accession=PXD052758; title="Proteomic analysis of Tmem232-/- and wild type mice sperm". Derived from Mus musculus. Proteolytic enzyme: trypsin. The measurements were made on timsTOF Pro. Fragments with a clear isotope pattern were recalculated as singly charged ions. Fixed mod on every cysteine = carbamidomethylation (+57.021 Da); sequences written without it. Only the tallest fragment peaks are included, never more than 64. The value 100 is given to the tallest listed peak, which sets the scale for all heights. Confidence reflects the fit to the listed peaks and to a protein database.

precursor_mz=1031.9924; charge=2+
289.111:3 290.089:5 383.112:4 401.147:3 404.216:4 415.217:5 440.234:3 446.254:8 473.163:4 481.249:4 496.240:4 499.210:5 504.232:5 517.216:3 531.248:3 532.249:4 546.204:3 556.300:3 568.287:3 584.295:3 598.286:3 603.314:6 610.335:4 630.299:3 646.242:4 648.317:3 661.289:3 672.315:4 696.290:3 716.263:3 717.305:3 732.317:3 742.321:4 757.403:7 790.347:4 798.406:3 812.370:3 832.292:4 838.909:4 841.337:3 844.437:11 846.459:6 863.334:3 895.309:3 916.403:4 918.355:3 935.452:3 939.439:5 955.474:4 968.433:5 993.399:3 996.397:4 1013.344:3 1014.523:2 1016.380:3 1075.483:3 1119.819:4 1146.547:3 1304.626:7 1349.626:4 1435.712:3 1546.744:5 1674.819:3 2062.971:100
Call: VSDSQLEASSSQSFGLGAHR
How sure: 90%
PTMs: none; Molecular formula: C85H135N27O33; Intensity explained: 19%; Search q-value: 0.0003; Species: Mus musculus; Stretches of unproven order: V1-S4, A8-S9, S10-Q12, G15-L16, G17-R20
Interpreted peaks:
- y_4, 440.234
- y_6, 610.335
- y_7, 757.403
- y_8, 844.437
- y_11, 1146.547
- y_13, 1304.626
- y_15, 1546.744
- y_16, 1674.819
- b_5, 517.216
- b_6, 630.299
- y_9-NH3, 955.474
- b_5-H2O, 499.210
- b_7-NH3, 742.321
- b_8-H2O, 812.370